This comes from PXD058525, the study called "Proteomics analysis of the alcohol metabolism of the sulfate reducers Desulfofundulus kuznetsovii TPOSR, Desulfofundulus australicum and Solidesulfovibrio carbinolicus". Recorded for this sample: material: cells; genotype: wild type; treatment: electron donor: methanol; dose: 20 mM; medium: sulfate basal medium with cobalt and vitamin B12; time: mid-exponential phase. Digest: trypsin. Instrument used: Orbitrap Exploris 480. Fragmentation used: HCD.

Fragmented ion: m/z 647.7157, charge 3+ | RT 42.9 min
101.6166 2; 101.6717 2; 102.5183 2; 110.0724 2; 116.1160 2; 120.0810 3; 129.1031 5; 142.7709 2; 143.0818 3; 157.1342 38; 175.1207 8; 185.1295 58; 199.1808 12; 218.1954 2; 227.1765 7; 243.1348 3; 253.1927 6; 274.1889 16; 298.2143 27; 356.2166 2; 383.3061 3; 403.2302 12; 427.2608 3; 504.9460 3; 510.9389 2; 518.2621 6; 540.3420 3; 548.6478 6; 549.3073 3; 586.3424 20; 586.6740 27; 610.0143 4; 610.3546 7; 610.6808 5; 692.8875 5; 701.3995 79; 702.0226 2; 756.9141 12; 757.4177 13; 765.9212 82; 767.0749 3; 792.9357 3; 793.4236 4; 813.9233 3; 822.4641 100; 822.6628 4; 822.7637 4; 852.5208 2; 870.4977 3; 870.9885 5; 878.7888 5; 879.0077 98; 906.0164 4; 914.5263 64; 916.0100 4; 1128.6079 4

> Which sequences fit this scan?
LALIEPLRELFKDEVR
Confidence: near certain, 99%

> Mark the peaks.
822.4641 [y13 2+] | 879.0077 [y14 2+] | 765.9212 [y12 2+] | 701.3995 [y11 2+] | 914.5263 [y15 2+] | 185.1295 [b2] | 157.1342 [a2] | 298.2143 [b3] | 586.6740 [y14 3+ isotope] | 586.3424 [y14 3+] | 274.1889 [y2] | 757.4177 [y12-H2O 2+ isotope] | 199.1808 [int(LI-CO)] | 403.2302 [y3] | 756.9141 [y12-H2O 2+] | 175.1207 [y1] | 227.1765 [int(LI)] | 548.6478 [y13 3+] | 518.2621 [y4] | 692.8875 [y11-NH3 2+] | 793.4236 [y6] | 906.0164 [y15-NH3 2+] | 870.4977 [y14-NH3 2+] | 120.0810 [immonium F] | 427.2608 [int(ALIE)] | 243.1348 [int(IE)] | 540.3420 [b5]